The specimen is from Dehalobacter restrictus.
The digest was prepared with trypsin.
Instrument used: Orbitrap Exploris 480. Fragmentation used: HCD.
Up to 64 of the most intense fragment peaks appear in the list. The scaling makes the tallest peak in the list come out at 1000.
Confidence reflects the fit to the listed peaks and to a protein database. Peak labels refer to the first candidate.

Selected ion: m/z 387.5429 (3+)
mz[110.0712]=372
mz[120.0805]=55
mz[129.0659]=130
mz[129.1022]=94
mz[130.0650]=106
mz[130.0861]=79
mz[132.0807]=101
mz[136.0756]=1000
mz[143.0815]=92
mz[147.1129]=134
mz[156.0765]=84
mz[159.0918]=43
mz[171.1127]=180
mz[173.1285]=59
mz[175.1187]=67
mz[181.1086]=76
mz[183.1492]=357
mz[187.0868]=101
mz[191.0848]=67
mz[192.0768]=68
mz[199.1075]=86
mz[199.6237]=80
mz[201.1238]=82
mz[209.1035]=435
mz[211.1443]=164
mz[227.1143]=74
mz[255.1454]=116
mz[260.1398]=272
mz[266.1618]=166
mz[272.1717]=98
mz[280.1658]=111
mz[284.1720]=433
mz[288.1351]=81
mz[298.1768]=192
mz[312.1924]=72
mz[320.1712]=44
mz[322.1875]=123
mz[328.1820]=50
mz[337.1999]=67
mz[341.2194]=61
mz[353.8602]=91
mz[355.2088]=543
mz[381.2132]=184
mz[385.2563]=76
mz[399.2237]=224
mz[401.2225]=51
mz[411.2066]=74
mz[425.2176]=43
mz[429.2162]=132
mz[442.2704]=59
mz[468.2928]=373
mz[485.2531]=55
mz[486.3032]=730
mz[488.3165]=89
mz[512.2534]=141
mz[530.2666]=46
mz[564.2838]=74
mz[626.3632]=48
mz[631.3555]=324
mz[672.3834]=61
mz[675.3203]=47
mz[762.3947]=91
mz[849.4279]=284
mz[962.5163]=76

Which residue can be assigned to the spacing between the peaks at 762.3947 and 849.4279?
The separation is 87.0332, consistent with serine (S) at residue mass 87.0320.

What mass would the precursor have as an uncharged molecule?
Mass (neutral) 1159.607 Da, computed as (m/z − 1.00728) × 3.

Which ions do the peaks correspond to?
  147.1129 y1
  284.1720 y2
  355.2088 y3
  468.2928 y4
  631.3555 y5
  762.3947 y6
  849.4279 y7
  425.2176 y7++
  962.5163 y8
  353.8602 y9+++
  199.1075 b2
  312.1924 b3
  399.2237 b4
  530.2666 b5
  129.1022 y1-H2O
  130.0861 y1-NH3
  266.1618 y2-H2O
  337.1999 y3-H2O
  381.2132 b4-H2O
  512.2534 b5-H2O
  675.3203 b6-H2O
  171.1127 a2
  173.1285 int LS-CO
  181.1086 int AH-CO
  183.1492 int PL-CO
  201.1238 int LS
  209.1035 int AH
  211.1443 int PL
  280.1658 int PLS-H2O
  298.1768 int PLS
  322.1875 int LAH
  429.2162 int PLSM
  485.2531 int YLAH
  110.0712 imm H
  136.0756 imm Y

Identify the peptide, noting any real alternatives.
TPLSMYLAHK
Match probability: 99%